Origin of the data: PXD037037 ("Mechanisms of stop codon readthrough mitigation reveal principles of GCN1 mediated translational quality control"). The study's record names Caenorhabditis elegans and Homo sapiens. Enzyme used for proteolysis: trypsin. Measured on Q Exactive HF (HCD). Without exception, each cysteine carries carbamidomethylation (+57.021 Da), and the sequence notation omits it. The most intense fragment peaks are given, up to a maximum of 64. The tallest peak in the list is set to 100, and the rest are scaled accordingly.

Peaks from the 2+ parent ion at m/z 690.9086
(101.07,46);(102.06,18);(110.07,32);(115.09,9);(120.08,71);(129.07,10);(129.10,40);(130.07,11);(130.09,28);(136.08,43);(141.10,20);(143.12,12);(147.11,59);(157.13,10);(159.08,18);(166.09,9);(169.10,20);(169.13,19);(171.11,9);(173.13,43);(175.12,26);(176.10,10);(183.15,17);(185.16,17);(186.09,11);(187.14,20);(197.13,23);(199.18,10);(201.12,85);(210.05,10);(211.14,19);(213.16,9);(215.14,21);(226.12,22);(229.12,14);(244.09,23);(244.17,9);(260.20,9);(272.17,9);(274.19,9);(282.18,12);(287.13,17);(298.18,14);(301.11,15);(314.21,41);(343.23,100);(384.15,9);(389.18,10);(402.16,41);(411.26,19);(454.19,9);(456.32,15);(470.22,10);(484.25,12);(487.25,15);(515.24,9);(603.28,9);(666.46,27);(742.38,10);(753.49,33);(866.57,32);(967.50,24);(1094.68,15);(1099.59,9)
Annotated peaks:
y1 +K	147.11
y3 +PV	343.23
y4 +L	456.32
y6 +PL	666.46
y7 +S	753.49
y8 +I	866.57
y10 +DI	1094.68
b2 +TG	159.08
b3 +Q	287.13
b4 +D	402.16
b5 +I	515.24
y1-18	129.10
y1-17	130.09
b4-18	384.15
a5	487.25
internal-ISP	298.18
internal-GQD	301.11
internal-IIS	314.21
internal-IISP	411.26
Q immonium	101.07
Best candidate: TGQDIISPLLPVK
Assignment confidence: very high
Mods: none
Molecular formula: C63H109N15O19
Calculated monoisotopic mass: 1379.8024 Da
Error: +0.2 ppm
Intensity explained: 42%
Bonds covered: 9 of 12
Protein: Sec1 family domain-containing protein 1 (sly-1, Q20364)
Taxon: Caenorhabditis elegans
Neutral mass: 1379.803 Da